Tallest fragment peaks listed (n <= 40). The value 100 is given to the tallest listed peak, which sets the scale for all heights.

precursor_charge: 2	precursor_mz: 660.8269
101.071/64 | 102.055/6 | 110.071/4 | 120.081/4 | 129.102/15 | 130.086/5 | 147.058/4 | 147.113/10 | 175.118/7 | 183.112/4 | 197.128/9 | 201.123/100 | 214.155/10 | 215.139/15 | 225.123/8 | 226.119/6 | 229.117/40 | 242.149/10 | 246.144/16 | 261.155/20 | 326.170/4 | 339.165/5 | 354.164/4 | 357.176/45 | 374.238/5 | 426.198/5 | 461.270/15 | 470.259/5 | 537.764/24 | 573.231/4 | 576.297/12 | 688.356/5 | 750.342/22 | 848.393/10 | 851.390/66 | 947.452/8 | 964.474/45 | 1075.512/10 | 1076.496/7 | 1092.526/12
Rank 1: no confident match

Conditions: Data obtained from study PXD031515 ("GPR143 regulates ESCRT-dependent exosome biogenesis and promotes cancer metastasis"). Sampled organism(s): Homo sapiens. Instrument = Q Exactive.